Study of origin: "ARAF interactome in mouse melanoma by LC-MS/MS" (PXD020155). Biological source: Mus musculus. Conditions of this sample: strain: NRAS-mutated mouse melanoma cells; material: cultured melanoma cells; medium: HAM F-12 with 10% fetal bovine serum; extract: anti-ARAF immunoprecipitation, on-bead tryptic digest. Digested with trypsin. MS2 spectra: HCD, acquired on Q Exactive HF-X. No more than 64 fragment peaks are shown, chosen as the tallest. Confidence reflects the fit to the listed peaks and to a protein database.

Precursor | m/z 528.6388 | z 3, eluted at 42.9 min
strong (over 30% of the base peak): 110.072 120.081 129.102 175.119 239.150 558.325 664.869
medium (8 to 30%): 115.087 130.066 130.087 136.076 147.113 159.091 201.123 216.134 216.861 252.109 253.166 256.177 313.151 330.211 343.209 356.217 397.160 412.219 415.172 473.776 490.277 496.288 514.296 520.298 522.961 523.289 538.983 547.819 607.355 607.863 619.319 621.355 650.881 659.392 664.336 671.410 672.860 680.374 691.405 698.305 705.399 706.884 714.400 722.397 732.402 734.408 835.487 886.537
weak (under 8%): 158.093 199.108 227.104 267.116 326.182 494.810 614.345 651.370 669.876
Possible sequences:
1. VRPTREILEFPAR	near certain
Molecular formula: C71H118N22O19; Source protein: Dedicator of cytokinesis protein 7 (Dock7, Q8R1A4); Residues: 539-551
Peak labels:
mz,ion
175.12,y1
343.21,y3
490.28,y4
619.32,y5
732.40,y6
664.87,y11++
256.18,b2
547.82,b9++
621.36,b10++
669.88,b11++
705.40,b12++
158.09,y1-NH3
326.18,y3-NH3
714.40,y6-H2O
734.41,y12-NH3++
239.15,b2-NH3
120.08,b2-NH3++
722.40,b6-NH3
522.96,prec-NH3+++
356.22,int EIL
Likely co-fragmented peptide: HNYPWSKLPTNVK [z=3] - y1 147.11, b2 252.11, b3 415.17, y5 558.33, y6 671.41, b5 698.31, y8 886.54